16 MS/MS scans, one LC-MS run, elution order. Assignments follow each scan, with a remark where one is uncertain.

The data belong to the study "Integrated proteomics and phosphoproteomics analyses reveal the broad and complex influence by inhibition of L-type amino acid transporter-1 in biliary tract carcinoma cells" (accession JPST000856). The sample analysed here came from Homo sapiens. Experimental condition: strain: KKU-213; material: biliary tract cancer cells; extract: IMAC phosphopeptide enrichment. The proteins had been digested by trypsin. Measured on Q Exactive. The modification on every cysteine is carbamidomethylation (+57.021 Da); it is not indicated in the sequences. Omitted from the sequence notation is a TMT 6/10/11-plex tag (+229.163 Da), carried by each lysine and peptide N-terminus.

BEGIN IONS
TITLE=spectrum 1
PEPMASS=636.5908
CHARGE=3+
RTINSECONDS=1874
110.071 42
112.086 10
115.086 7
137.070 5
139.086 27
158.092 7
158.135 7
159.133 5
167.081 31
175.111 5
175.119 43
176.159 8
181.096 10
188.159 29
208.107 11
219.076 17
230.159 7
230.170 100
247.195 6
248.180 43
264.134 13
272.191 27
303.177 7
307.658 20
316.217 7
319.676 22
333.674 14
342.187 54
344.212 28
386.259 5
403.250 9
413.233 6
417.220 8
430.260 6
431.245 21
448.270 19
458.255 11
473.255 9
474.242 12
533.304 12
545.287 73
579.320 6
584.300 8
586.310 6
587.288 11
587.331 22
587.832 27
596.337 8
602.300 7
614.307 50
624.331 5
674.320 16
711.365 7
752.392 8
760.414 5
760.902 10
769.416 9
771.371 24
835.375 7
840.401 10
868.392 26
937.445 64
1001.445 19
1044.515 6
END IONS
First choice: NSNS[Phospho]PPS[Phospho]PSSM[Oxidation]NQR, 95%
Fragment assignments: 230.170 intact tag, 545.287 b3, 614.307 b4-H3PO4, 175.119 y1, 344.212 b1, 771.371 y7-CH4SO, 431.245 b2, 1001.445 y9-H3PO4, 674.320 y6-CH4SO, 587.288 y5-CH4SO, 112.086 imm R-NH3, 403.250 a2, 417.220 y3, 835.375 y7, 158.092 y1-NH3, 316.217 a1, 711.365 b5-H3PO4, 303.177 y2, 413.233 b2-H2O

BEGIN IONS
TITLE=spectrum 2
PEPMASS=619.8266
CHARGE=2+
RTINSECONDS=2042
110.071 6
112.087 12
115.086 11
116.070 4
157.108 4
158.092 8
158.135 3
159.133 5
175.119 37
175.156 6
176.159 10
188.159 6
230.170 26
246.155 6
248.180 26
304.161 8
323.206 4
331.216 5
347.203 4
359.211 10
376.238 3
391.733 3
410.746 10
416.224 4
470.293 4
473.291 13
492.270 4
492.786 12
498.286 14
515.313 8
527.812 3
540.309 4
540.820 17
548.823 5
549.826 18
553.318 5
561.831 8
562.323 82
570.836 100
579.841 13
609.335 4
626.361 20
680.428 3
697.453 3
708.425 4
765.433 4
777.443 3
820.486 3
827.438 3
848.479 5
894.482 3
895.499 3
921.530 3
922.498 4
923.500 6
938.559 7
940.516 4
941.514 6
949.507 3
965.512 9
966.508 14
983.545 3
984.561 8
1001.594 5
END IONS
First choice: ERPLS[Phospho]ATR, 90%; else ERPLSAT[Phospho]R, 10%
Fragment assignments, taking the likeliest candidate: 570.836 precursor-H3PO4 2+, 175.119 y1, 230.170 intact tag, 626.361 y6-H3PO4, 498.286 b2-NH3, 112.087 imm R-NH3, 359.211 b1, 158.092 y1-NH3, 515.313 b2, 331.216 a1, 347.203 y3, 416.224 y4-H3PO4, 708.425 b4-NH3, 157.108 y1-H2O, 391.733 y7-H3PO4 2+

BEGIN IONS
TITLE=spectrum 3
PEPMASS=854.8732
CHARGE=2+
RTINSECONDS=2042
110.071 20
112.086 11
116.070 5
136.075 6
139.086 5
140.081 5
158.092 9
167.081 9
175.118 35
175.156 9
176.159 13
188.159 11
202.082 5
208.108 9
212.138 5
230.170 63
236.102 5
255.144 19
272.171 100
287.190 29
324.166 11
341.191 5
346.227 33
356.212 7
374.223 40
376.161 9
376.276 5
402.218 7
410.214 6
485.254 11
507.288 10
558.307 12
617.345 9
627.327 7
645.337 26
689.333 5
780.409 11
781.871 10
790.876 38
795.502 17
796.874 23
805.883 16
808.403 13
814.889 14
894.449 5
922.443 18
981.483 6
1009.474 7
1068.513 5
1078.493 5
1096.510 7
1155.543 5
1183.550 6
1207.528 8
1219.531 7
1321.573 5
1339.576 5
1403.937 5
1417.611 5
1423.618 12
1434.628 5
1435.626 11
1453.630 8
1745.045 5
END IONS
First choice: GSPSSYNSSSSS[Phospho]PR, 95%
Fragment assignments: 272.171 y2, 230.170 intact tag, 374.223 b2, 175.118 y1, 346.227 a2, 287.190 b1, 645.337 b5, 255.144 y2-NH3, 922.443 b7, 805.883 precursor-H3PO4 2+, 808.403 b6, 558.307 b4, 780.409 a6, 112.086 imm R-NH3, 617.345 a5, 158.092 y1-NH3, 1096.510 b9, 356.212 b2-H2O, 1009.474 b8, 627.327 b5-H2O, 136.075 imm Y, 1183.550 b10, 981.483 a8, 894.449 a7, 1068.513 a9, 341.191 y3-H3PO4, 1078.493 b9-H2O, 1155.543 a10, 202.082 internal-NS

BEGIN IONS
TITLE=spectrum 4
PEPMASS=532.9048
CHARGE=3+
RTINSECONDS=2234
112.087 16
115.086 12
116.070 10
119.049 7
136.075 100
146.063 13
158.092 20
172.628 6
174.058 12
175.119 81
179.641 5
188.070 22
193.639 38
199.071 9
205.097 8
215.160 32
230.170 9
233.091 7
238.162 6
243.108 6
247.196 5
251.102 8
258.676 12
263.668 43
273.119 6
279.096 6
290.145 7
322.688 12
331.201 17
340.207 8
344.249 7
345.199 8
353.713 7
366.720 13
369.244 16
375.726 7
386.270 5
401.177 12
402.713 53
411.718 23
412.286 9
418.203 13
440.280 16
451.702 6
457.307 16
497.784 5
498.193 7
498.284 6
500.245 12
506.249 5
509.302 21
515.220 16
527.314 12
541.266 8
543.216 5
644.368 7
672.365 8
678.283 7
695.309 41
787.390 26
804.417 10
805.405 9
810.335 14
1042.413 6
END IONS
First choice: RAS[Phospho]YDYNQDR, 99%
Fragment assignments: 136.075 imm Y, 175.119 y1, 402.713 b5-H3PO4 2+, 263.668 b3-H3PO4 2+, 695.309 y5, 193.639 b1 2+, 158.092 y1-NH3, 440.280 b2-NH3, 112.087 imm R-NH3, 457.307 b2, 515.220 y4-NH3, 810.335 y6, 418.203 y3, 500.245 precursor-H3PO4 3+, 401.177 y3-NH3, 804.417 b5-H3PO4, 230.170 intact tag, 345.199 b4-H3PO4 2+, 541.266 b7-H3PO4 2+, 251.102 internal-YD-CO, 290.145 y2, 678.283 y5-NH3, 279.096 internal-YD, 243.108 internal-NQ, 273.119 y2-NH3, 451.702 b5 2+, 1042.413 y8-H3PO4, 386.270 b1

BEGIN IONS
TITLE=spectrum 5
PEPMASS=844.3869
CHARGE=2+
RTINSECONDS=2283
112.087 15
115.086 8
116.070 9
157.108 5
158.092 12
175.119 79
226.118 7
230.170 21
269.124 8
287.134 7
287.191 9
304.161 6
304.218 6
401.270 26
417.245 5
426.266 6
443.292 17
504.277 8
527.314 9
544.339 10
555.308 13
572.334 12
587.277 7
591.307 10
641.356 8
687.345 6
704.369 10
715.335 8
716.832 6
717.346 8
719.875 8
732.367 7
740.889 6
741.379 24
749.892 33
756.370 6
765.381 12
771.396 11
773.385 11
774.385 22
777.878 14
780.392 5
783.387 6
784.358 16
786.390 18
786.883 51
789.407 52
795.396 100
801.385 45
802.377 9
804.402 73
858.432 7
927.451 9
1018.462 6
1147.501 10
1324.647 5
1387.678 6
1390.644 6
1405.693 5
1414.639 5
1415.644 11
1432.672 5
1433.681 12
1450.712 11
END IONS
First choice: GRECS[Phospho]PTSSLER, 98%
Fragment assignments: 795.396 precursor-H3PO4 2+, 175.119 y1, 789.407 y7, 801.385 b5-H3PO4, 230.170 intact tag, 443.292 b2, 112.087 imm R-NH3, 555.308 b3-NH3, 572.334 b3, 158.092 y1-NH3, 771.396 y7-H2O, 1147.501 y10-H3PO4, 704.369 a4, 544.339 a3, 591.307 y5, 287.191 b1, 504.277 y4, 715.335 b4-NH3, 287.134 y2-NH3, 732.367 b4, 587.277 b9-H3PO4 2+, 858.432 y8-H3PO4, 304.161 y2, 1018.462 y9-H3PO4, 426.266 b2-NH3, 417.245 y3, 157.108 y1-H2O

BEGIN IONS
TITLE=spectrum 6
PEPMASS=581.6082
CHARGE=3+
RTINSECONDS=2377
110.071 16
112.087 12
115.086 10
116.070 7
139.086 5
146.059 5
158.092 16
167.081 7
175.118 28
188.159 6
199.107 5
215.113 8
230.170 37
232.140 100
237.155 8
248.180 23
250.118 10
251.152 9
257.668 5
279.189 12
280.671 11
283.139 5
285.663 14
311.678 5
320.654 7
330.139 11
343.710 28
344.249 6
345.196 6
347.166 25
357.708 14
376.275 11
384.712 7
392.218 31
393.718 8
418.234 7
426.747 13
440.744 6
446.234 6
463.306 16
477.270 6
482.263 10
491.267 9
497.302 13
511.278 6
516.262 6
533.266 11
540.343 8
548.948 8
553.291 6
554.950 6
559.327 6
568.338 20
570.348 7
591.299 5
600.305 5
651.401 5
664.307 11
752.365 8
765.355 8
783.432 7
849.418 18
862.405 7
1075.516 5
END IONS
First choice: RAGAES[Phospho]PTMSVDGR, 99%
Fragment assignments: 232.140 y2, 230.170 intact tag, 392.218 b6-H3PO4 2+, 175.118 y1, 347.166 y3, 568.338 b4-NH3, 158.092 y1-NH3, 357.708 b5 2+, 497.302 b3-NH3, 112.087 imm R-NH3, 533.266 y5, 664.307 y6, 330.139 y3-NH3, 491.267 b8-H3PO4 2+, 765.355 y7, 215.113 y2-NH3, 548.948 precursor-H3PO4 3+, 862.405 y8, 783.432 b6-H3PO4, 446.234 y4, 440.744 b7-H3PO4 2+, 199.107 internal-PT, 257.668 b3 2+, 600.305 b10-H3PO4 2+

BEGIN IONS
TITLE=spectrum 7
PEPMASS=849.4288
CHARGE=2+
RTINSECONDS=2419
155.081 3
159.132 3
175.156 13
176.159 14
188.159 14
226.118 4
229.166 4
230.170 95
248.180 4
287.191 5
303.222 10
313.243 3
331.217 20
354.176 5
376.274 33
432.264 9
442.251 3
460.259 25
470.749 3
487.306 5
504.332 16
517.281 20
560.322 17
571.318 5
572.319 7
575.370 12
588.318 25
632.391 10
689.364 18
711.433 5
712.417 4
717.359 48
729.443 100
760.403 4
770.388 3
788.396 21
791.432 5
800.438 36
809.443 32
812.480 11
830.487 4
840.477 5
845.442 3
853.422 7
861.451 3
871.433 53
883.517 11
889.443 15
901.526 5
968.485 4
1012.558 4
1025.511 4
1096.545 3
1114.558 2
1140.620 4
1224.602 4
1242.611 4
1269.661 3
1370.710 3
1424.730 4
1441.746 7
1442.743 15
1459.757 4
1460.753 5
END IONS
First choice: TEGAEAT[Phospho]PGAQK, 99%
Fragment assignments: 729.443 y5, 230.170 intact tag, 871.433 b7-H3PO4, 717.359 b5, 800.438 precursor-H3PO4 2+, 376.274 y1, 460.259 b2, 588.318 b4, 788.396 b6, 331.217 b1, 517.281 b3, 689.364 a5, 560.322 a4, 504.332 y2, 575.370 y3, 883.517 y7-H3PO4, 812.480 y6-H3PO4, 632.391 y4, 303.222 a1, 432.264 a2, 487.306 y2-NH3, 354.176 internal-PGAQ, 1012.558 y8-H3PO4, 1140.620 y10-H3PO4, 1025.511 b9-H3PO4, 968.485 b8-H3PO4, 760.403 a6, 1224.602 b11-H3PO4, 226.118 internal-PGA, 712.417 y5-NH3, 1269.661 y11-H3PO4, 155.081 internal-PG, 1096.545 b10-H3PO4, 442.251 b2-H2O, 770.388 b6-H2O

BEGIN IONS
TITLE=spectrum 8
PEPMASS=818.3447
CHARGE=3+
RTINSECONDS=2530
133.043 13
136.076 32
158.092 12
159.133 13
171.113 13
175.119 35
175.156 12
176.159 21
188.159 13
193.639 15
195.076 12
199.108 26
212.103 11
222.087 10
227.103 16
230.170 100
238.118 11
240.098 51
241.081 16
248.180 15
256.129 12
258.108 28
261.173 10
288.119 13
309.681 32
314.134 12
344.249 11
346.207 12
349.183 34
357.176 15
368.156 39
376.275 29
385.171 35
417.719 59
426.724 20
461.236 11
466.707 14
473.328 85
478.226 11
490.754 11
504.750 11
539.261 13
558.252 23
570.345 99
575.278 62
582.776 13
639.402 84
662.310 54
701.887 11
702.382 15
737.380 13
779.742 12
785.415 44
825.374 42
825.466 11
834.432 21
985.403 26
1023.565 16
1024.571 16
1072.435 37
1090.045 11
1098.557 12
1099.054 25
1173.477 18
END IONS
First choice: RYS[Phospho]TDSSSSTSCYSPESSR, 90%; else RYST[Phospho]DSSSSTSCYSPESSR, 5%
Fragment assignments, taking the likeliest candidate: 230.170 intact tag, 575.278 y5, 417.719 b5-H3PO4 2+, 662.310 y6, 825.374 y7, 1072.435 y9, 175.119 y1, 349.183 y3, 136.076 imm Y, 309.681 b3-H3PO4 2+, 985.403 y8, 558.252 y5-NH3, 834.432 b5-H3PO4, 1173.477 y10, 193.639 b1 2+, 466.707 b5 2+, 133.043 imm C(cam), 314.134 internal-SPE, 158.092 y1-NH3, 504.750 b7-H3PO4 2+, 461.236 b6-H3PO4 2+, 478.226 y4

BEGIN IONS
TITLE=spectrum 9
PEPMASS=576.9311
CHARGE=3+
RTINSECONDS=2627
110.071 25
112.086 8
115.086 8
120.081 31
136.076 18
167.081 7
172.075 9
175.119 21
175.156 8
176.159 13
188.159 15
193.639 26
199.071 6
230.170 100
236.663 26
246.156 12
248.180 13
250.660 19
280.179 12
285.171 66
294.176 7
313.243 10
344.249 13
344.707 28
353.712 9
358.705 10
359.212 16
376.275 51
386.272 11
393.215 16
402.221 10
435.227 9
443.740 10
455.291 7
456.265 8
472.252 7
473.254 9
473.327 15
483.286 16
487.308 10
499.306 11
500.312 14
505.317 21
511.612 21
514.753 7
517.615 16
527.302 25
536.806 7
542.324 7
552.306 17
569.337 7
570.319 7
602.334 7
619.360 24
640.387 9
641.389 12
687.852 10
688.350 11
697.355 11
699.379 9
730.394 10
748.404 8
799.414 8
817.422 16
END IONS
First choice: RNS[Phospho]FS[Phospho]ENEK, 99%
Fragment assignments: 230.170 intact tag, 285.171 b3-H3PO4 2+, 376.275 y1, 120.081 imm F, 193.639 b1 2+, 619.360 y3, 505.317 y2, 250.660 b2 2+, 483.286 b2-NH3, 817.422 y5-H3PO4, 500.312 b2, 386.272 b1, 487.308 y2-H2O, 730.394 y4-H2O, 358.705 b4-H3PO4 2+, 112.086 imm R-NH3, 748.404 y4, 569.337 b3-H3PO4, 602.334 y3-NH3

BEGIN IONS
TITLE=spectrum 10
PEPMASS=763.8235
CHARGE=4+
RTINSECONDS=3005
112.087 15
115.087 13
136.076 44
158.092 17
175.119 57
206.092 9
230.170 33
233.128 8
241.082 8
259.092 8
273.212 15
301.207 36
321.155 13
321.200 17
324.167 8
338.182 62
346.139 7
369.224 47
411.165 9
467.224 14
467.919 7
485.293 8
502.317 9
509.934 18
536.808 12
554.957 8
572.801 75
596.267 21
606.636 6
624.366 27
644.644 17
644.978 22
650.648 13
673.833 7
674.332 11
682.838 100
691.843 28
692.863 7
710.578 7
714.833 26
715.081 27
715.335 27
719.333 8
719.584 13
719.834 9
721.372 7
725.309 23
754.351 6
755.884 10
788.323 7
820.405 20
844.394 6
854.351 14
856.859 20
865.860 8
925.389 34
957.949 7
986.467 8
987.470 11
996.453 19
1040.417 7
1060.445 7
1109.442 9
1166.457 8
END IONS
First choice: APSRPYQDTRGS[Phospho]YGS[Phospho]DAEEEEYR, 40%; else APSRPYQDT[Phospho]RGSYGS[Phospho]DAEEEEYR, 30%; else APSRPYQDTRGSY[Phospho]GS[Phospho]DAEEEEYR, 15%; else APSRPYQDTRGS[Phospho]Y[Phospho]GSDAEEEEYR, 5%; else none of these, 10%
Fragment assignments, taking the likeliest candidate: 572.801 b8 2+, 338.182 y2, 175.119 y1, 136.076 imm Y, 301.207 b1, 925.389 y7, 230.170 intact tag, 624.366 b4-NH3, 725.309 y5, 596.267 y4, 321.200 b4 2+, 158.092 y1-NH3, 112.087 imm R-NH3, 273.212 a1, 467.224 y3, 854.351 y6, 321.155 y2-NH3, 1109.442 y9-H3PO4, 241.082 internal-EE-H2O, 1166.457 y10-H3PO4, 485.293 b3, 259.092 internal-EE, 692.863 b10-NH3 2+, 1040.417 y8, 721.372 b11-NH3 2+, 467.919 b10 3+

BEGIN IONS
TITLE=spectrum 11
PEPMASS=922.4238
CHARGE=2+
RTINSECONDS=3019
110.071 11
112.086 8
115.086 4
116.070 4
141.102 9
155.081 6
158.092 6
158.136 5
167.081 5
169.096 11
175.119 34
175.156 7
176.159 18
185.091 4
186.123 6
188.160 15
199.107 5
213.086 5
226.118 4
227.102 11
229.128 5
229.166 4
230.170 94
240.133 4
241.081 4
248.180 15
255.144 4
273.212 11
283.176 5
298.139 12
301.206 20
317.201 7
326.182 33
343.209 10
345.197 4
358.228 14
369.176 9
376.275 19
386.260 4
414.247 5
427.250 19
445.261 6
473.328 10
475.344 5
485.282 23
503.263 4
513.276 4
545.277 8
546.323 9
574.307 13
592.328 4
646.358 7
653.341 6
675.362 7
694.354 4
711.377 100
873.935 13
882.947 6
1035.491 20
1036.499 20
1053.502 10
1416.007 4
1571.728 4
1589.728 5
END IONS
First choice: AGSFTGTS[Phospho]DPEAAPAR, 40%; else AGSFTGT[Phospho]SDPEAAPAR, 30%; else AGSFT[Phospho]GTSDPEAAPAR, 25%
Fragment assignments, taking the likeliest candidate: 711.377 y7, 230.170 intact tag, 175.119 y1, 326.182 y3-NH3, 485.282 y5, 1036.499 b9-H3PO4 M+1, 301.206 b1, 1035.491 b9-H3PO4, 427.250 b3-H2O, 358.228 b2, 298.139 internal-PEA, 169.096 internal-AP, 273.212 a1, 227.102 internal-PE, 343.209 y3, 1053.502 y11-H3PO4, 141.102 internal-AP-CO, 369.176 internal-PEAA, 112.086 imm R-NH3, 675.362 b5-H2O, 158.092 y1-NH3, 445.261 b3, 213.086 internal-DP, 229.128 y2-NH3, 199.107 internal-PE-CO, 414.247 y4, 185.091 internal-DP-CO, 694.354 y7-NH3, 592.328 b4, 240.133 internal-AAP

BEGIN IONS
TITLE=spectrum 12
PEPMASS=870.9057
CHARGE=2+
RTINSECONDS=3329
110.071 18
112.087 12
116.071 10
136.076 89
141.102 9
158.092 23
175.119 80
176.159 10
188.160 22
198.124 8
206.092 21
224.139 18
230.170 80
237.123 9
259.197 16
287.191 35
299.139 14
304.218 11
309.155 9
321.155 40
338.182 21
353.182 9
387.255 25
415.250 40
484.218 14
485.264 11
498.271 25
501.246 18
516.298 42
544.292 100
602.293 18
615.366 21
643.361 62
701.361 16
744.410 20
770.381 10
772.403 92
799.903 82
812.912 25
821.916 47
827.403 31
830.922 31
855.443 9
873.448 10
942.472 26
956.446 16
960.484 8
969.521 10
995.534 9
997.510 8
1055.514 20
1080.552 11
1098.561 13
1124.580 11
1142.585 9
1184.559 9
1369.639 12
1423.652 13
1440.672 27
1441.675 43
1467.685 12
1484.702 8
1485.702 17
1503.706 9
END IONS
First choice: GQEVETS[Phospho]VTYYR, 98%
Fragment assignments: 544.292 b3, 772.403 b5, 136.076 imm Y, 230.170 intact tag, 175.119 y1, 643.361 b4, 821.916 precursor-H3PO4 2+, 516.298 a3, 321.155 y2-NH3, 415.250 b2, 287.191 b1, 942.472 b7-H3PO4, 387.255 a2, 158.092 y1-NH3, 615.366 a4, 338.182 y2, 744.410 a5, 501.246 y3, 602.293 y4, 701.361 y5, 259.197 a1, 484.218 y3-NH3, 112.087 imm R-NH3, 770.381 y6-H3PO4, 873.448 b6, 1142.585 b9-H3PO4, 855.443 b6-H2O

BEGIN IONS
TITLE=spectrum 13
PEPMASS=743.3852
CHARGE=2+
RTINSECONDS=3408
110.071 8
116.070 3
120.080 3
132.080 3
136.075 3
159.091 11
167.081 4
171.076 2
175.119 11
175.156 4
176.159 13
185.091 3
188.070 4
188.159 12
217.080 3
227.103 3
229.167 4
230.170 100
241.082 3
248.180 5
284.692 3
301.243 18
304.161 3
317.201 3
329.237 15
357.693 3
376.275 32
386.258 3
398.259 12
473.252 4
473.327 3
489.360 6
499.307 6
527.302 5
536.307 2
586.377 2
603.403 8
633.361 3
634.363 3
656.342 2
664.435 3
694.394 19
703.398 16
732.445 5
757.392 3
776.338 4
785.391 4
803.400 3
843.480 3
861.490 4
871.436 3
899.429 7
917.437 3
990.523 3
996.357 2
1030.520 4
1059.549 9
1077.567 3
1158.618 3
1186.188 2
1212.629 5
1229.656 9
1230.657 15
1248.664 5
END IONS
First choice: VS[Phospho]EEENLK, 99%
Fragment assignments: 230.170 intact tag, 376.275 y1, 694.394 precursor-H3PO4 2+, 301.243 a1, 329.237 b1, 398.259 b2-H3PO4, 1059.549 y7-H3PO4, 603.403 y3, 899.429 b6-H3PO4, 489.360 y2, 527.302 b3-H3PO4, 732.445 y4, 861.490 y5, 785.391 b5-H3PO4, 990.523 y6, 843.480 y5-H2O, 586.377 y3-NH3, 656.342 b4-H3PO4

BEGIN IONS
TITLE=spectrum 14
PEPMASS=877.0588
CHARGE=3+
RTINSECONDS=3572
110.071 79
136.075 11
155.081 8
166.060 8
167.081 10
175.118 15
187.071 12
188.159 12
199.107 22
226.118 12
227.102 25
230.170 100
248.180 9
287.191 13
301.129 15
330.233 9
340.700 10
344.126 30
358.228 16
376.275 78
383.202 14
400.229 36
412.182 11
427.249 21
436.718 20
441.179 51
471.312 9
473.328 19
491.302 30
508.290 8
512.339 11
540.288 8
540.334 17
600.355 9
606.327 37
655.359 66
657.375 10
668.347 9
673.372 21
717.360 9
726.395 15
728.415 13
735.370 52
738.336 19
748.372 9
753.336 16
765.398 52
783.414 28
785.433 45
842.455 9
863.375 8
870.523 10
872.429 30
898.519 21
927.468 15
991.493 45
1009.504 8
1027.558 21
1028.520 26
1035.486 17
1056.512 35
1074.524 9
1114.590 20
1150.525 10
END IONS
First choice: GAS[Phospho]LDAGSGEPPMDYHEDDK, 99%
Fragment assignments: 230.170 intact tag, 110.071 imm H, 376.275 y1, 655.359 b5-H3PO4, 735.370 y4, 441.179 internal-PPMD, 606.327 y3, 1056.512 b10-H3PO4, 344.126 internal-PMD, 491.302 y2, 872.429 y5, 783.414 b7-H3PO4, 227.102 internal-EP, 199.107 internal-EP-CO, 427.249 b3-H3PO4, 436.718 y5 2+, 738.336 y10 2+, 1035.486 y6, 540.334 b4-H3PO4, 753.336 b5, 358.228 b2, 301.129 internal-YH, 726.395 b6-H3PO4, 927.468 b9-H3PO4, 287.191 b1, 187.071 internal-DA, 136.075 imm Y, 1150.525 y7, 330.233 a2, 717.360 y4-H2O

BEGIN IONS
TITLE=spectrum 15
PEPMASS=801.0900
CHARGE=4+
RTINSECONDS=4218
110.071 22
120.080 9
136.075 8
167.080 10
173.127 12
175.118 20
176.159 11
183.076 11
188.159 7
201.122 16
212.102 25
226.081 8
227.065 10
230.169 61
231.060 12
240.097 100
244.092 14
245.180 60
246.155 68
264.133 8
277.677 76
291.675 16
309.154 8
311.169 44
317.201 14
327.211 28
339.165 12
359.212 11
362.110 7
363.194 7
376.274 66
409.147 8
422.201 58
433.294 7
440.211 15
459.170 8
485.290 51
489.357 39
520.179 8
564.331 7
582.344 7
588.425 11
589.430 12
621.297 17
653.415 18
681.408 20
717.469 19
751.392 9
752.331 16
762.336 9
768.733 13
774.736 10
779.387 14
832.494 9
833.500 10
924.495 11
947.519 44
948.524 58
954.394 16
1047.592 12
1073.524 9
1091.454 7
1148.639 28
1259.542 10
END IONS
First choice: SVS[Phospho]PVQDLDDDT[Phospho]PPSPAHSDMPYDAR, 50%; else SVS[Phospho]PVQDLDDDTPPS[Phospho]PAHSDMPYDAR, 40%
Fragment assignments, taking the likeliest candidate: 246.155 y2, 230.169 intact tag, 485.290 b3-H3PO4, 110.071 imm H, 681.408 b5-H3PO4, 175.118 y1, 621.297 y5, 752.331 y6, 954.394 y8, 440.211 internal-PVQD, 779.387 b5, 317.201 b1, 924.495 b7-H3PO4, 1259.542 y11, 762.336 y14-NH3 2+, 751.392 a5, 459.170 internal-DLDD, 136.075 imm Y, 1091.454 y9, 582.344 b4-H3PO4

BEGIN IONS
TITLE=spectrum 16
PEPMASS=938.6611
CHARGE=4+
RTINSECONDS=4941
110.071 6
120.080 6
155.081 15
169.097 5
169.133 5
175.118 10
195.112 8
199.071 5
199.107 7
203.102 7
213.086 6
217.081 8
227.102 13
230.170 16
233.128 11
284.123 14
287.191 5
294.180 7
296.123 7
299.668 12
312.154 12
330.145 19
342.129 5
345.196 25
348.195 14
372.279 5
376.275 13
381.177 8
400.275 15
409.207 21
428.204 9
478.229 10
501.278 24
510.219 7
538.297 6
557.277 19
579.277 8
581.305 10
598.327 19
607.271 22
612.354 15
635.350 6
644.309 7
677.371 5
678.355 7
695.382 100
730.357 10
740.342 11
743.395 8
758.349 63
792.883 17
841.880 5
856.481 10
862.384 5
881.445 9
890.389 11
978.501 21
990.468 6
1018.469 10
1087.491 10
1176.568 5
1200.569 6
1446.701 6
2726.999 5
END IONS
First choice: DPDSNPYSLLDTS[Phospho]EPEPPVDS[Phospho]EPGEPPPASAR, 40%; else DPDSNPYS[Phospho]LLDTSEPEPPVDS[Phospho]EPGEPPPASAR, 25%; else DPDSNPYSLLDT[Phospho]SEPEPPVDS[Phospho]EPGEPPPASAR, 20%
Fragment assignments, taking the likeliest candidate: 695.382 y7, 758.349 b5, 345.196 b1, 501.278 y5, 978.501 y10, 409.207 internal-PPVD, 598.327 y6, 557.277 b3, 792.883 y16-H3PO4 2+, 230.170 intact tag, 155.081 internal-PG, 348.195 y7 2+, 284.123 internal-EPG, 227.102 internal-EP, 299.668 y6 2+, 312.154 internal-PVD, 740.342 b5-H2O, 730.357 a5, 1087.491 b8-H2O, 478.229 internal-PGEPP, 581.305 y6-NH3, 1018.469 b7, 175.118 y1, 881.445 y9, 195.112 internal-PP, 381.177 internal-PGEP, 217.081 internal-DT, 294.180 internal-PPV, 644.309 b4, 199.107 internal-EP-CO, 678.355 y7-NH3, 213.086 internal-PD, 1446.701 b11, 990.468 a7, 1200.569 b9-H2O, 841.880 y16 2+, 169.097 internal-PA, 1176.568 y12-H3PO4, 199.071 internal-DT-H2O, 677.371 y7-H2O